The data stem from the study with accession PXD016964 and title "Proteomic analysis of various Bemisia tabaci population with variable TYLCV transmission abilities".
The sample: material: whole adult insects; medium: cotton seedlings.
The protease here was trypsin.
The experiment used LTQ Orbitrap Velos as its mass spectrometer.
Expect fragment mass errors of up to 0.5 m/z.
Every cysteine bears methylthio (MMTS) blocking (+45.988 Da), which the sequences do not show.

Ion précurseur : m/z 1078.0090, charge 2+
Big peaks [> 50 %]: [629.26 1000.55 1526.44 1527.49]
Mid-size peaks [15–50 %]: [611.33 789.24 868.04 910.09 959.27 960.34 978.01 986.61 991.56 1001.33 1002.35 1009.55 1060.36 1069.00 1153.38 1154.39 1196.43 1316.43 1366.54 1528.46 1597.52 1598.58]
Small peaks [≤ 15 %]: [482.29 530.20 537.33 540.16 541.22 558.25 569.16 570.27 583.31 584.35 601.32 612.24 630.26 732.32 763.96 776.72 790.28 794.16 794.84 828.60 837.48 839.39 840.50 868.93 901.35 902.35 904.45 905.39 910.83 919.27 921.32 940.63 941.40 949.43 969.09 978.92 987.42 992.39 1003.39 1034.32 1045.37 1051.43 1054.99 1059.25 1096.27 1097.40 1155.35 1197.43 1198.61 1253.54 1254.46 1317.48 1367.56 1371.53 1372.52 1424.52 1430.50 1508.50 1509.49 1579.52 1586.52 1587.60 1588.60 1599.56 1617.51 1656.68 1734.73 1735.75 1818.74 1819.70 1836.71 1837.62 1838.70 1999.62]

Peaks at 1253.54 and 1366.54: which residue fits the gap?
The residue mass of leucine or isoleucine (L/I) is 113.08, which matches the gap of 113.00.

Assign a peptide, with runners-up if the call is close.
{"SLGYHAPLYGHGLGYSYYH": "secure"}

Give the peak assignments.
530.20	a5 or b10++
540.16	b5-H2O
541.22	b5-H2O isotope
558.25	b5
569.16	y4
629.26	b6
630.26	b6 isotope
763.96	y13++
789.24	y6
790.28	y6 isotope
839.39	b8
840.50	b8 isotope
868.04	y15++
949.43	y16++
959.27	y8
960.34	y8 isotope
978.01	y17++
1000.55	b18++
1002.35	b9
1003.39	b9 isotope
1034.32	y18++
1059.25	b10
1069.00	precursor-H2O++
1096.27	y9
1097.40	y9 isotope
1153.38	y10
1154.39	y10 isotope
1196.43	b11
1197.43	b11 isotope
1253.54	b12
1254.46	b12 isotope
1316.43	y11
1317.48	y11 isotope
1366.54	b13
1367.56	b13 isotope
1508.50	y13-H2O
1526.44	y13
1527.49	y13 isotope
1579.52	y14-H2O
1586.52	b15
1587.60	b15 isotope
1597.52	y14
1598.58	y14 isotope
1656.68	b16-NH3
1734.73	y15
1735.75	y15 isotope
1818.74	b17-H2O
1819.70	b17-H2O isotope
1836.71	b17
1837.62	b17 isotope

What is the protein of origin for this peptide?
Cuticle protein (BEMITA_LOCUS6583, A0A9P0AC05), residues 130 to 148.

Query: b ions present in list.
b5, b6, b8, b9, b10, b11, b12, b13, b15, b17 and b18.

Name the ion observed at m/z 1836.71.
The annotation at m/z 1836.71 is b17, which stands for the first 17 residues (SLGYHAPLYGHGLGYSY), charge 1+.

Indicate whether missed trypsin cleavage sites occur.
None.